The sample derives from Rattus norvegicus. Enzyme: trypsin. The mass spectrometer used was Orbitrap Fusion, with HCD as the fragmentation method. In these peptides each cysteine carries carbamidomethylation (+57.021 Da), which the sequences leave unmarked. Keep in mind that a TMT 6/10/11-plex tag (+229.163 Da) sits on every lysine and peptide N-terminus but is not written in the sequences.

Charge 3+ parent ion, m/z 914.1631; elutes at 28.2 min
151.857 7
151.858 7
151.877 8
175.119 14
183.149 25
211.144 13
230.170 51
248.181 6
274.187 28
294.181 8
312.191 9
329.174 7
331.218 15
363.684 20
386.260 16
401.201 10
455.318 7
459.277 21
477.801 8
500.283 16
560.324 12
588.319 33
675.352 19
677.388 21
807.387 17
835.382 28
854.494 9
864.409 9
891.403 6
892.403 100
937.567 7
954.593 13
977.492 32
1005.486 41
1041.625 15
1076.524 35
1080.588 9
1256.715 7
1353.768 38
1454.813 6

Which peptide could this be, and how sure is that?
TQESCGIAPLTPSQSPKPEVR
Conf.: 99%
Other possibilities: none in contention

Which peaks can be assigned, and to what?
892.403 = b6; 230.170 = cleaved tag; 1005.486 = b7; 1353.768 = y10; 1076.524 = b8; 588.319 = b3; 977.492 = a7; 274.187 = y2; 835.382 = b5; 183.149 = PL-CO internal; 459.277 = b2; 677.388 = y10++; 675.352 = b4; 807.387 = a5; 500.283 = y4; 331.218 = b1; 1041.625 = y7; 175.119 = y1; 211.144 = PL internal; 954.593 = y6; 560.324 = a3; 312.191 = PLT internal; 854.494 = PSQSPK internal; 864.409 = a6; 477.801 = y6++; 294.181 = PLT-H2O internal; 937.567 = y6-NH3; 1256.715 = y9; 455.318 = PK internal; 1454.813 = y11

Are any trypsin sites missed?
None were missed.

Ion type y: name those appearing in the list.
y1, y2, y4, y6, y7, y9, y10 and y11.